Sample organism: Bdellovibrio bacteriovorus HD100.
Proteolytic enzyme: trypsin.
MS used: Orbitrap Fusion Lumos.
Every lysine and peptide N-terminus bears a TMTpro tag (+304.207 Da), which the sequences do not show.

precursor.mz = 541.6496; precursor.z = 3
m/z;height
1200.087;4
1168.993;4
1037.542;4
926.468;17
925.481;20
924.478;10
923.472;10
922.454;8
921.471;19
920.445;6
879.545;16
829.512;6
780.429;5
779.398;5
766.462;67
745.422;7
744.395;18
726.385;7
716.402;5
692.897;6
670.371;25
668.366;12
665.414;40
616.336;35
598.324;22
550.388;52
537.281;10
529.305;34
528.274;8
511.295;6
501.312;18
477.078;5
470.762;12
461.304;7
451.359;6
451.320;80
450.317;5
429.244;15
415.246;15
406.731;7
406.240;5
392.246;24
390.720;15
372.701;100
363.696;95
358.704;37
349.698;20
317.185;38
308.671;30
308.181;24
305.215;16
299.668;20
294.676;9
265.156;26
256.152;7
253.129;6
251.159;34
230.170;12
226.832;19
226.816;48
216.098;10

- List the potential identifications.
  #1 SHSQITDVK, secure, 99%

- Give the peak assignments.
  - internal SQ, 216.098
- b2-H2O++, 256.152
- b2++, 265.156
- b3-H2O++, 299.668
- tag ion, 305.215
- b3++, 308.671
- b4-H2O++, 363.696
- b4++, 372.701
- b1, 392.246
- b5++, 429.244
- y1, 451.320
- b6-H2O++, 470.762
- a2, 501.312
- b2-H2O, 511.295
- b7-H2O++, 528.274
- b2, 529.305
- b7++, 537.281
- y2, 550.388
- b3-H2O, 598.324
- b3, 616.336
- y3, 665.414
- a4, 716.402
- b4-H2O, 726.385
- b4, 744.395
- y4, 766.462
- y5, 879.545